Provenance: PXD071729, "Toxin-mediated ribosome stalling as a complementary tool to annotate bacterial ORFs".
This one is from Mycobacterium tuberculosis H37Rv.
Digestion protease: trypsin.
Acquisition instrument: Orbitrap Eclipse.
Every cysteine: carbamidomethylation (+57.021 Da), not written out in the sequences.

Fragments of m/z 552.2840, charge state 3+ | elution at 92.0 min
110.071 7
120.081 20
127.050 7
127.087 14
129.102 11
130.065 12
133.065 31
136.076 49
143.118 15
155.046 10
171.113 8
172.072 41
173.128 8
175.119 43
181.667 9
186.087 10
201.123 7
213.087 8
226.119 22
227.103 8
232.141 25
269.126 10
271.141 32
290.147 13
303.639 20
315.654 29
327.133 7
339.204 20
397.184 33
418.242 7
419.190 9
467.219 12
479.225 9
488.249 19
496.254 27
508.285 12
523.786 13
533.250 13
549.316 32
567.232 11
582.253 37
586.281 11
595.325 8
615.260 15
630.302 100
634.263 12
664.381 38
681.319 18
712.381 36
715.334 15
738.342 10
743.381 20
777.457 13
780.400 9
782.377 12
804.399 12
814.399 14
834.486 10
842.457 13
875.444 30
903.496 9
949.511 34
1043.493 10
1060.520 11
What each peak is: 175.119 y_1; 549.316 y_4; 712.381 y_5; 875.444 y_6; 1060.520 y_8; 269.126 b_3; 397.184 b_4; 496.254 b_5; 595.325 b_6; 780.400 b_8; 418.242 y_3-NH3; 1043.493 y_8-NH3; 479.225 b_5-NH3; 127.087 a_2; 120.081 immonium F; 136.076 immonium Y
Top candidate: PGNQVVGQYYNFLR
Chance of being right: 99%
Other contenders: -
Modifications: none
Formula: C76H111N21O21
Precursor error: +2.3 ppm
Matched intensity: 29%
Backbone bonds with an ion: 8 of 13
Protein match: Glutamate decarboxylase (gadB, I6YG46)
Protein's organism: Mycobacterium tuberculosis
Neutral mass: 1653.830 Da
Residues whose order the peaks leave open: P1-N3, G7-Q8, N11-L13